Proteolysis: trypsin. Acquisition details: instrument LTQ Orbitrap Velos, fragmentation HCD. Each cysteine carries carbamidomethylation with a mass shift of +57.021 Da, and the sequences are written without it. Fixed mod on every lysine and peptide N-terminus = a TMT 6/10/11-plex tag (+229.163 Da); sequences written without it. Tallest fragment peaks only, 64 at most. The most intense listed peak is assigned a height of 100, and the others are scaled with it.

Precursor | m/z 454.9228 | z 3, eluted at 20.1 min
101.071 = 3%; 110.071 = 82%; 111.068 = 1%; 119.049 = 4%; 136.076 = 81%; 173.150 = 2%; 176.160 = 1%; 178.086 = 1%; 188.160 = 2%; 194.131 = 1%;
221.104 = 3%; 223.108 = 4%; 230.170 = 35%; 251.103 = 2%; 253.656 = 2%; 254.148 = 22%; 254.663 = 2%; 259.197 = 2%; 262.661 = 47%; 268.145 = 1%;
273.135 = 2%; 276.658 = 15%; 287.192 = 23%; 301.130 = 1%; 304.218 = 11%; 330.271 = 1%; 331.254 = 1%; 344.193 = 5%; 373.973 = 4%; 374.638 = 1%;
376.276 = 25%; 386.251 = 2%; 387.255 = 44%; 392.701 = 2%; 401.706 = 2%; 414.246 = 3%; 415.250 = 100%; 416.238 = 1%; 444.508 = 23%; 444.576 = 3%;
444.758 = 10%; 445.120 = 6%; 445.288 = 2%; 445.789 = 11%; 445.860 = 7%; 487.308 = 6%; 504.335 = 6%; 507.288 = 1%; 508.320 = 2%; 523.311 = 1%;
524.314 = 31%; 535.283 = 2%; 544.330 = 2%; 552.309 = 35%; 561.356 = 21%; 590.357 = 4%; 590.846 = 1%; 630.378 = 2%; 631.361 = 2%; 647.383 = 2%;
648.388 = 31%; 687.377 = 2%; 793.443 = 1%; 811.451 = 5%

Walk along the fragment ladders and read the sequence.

At charge 3+, a precursor m/z of 454.9228 gives a neutral mass of 1361.747 Da.

Starting from water plus a proton (19.018), the y series reads from the C-terminus:
y1 376.276: +357.258 = K(+229.16)
y2 504.335: +128.059 = Q
y3 561.356: +57.021 = G
y4 648.388: +87.032 = S
y5 811.451: +163.063 = Y
Subtracting the last y ion from MH+: 551.30 = an open gap

Here is the b series, read from the N-terminus and starting from a proton (1.007):
b1 287.192: +286.185 = G with the terminal +229.16
b2 415.250: +128.058 = Q
b3 552.309: +137.059 = H

The peptide comes out as GQHYSGQK, calculated mass 1361.746 Da.

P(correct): 99%
Labelled peaks:
Imm-Q 101.071
Imm-H 110.071
Imm-Y 136.076
internal-YS-CO 223.108
whole tag 230.170
internal-YS 251.103
a1 259.197
b3-NH3(2+) 268.145
internal-HY-CO 273.135
b3(2+) 276.658
b1 287.192
internal-HY 301.130
y1 376.276
a2 387.255
b5-H2O(2+) 392.701
b5(2+) 401.706
b2 415.250
y2-NH3 487.308
y2 504.335
a3 524.314
b3-NH3 535.283
y3-NH3 544.330
b3 552.309
y3 561.356
y4-H2O 630.378
y4-NH3 631.361
y4 648.388
y5-H2O 793.443
y5 811.451